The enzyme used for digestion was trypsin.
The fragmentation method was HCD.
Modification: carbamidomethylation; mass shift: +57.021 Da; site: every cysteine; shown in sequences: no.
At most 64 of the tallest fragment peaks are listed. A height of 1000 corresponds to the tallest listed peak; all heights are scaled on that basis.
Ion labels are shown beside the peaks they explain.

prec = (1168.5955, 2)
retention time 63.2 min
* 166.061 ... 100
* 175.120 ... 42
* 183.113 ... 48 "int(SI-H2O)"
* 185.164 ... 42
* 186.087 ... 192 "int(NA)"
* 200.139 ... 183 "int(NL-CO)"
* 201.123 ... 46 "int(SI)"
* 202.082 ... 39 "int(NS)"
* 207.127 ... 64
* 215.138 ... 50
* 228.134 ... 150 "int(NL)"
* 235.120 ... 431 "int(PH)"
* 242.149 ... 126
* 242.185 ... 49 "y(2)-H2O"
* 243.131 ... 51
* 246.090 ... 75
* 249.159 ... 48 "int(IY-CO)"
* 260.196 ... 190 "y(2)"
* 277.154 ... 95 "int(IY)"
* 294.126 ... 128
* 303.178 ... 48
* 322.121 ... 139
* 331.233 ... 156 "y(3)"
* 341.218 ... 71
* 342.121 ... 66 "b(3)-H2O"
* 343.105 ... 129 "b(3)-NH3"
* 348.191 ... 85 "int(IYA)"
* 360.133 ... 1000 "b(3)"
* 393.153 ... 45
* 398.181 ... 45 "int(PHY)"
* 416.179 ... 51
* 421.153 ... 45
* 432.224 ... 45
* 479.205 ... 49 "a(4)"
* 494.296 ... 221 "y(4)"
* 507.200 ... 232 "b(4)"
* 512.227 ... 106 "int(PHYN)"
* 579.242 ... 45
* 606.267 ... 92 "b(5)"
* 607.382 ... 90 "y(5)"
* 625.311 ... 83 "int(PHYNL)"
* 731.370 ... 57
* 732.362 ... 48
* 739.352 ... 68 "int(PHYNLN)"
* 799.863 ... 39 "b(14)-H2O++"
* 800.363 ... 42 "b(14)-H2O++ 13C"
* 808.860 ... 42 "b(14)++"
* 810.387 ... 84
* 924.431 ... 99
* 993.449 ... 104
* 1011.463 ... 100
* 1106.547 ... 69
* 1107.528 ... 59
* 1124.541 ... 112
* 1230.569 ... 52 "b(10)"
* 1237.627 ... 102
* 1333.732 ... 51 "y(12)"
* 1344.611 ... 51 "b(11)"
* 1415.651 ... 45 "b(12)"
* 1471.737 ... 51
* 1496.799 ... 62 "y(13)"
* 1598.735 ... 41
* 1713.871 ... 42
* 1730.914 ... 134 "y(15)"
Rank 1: (carb)-NAMFVPHYNLNANSIIYALK
Confidence: 0.30
Competing matches: (carb)-NAMFVPHYNLNANSILYALK, 0.30; none of these, 0.40
These differ only by I and L, which have the same mass.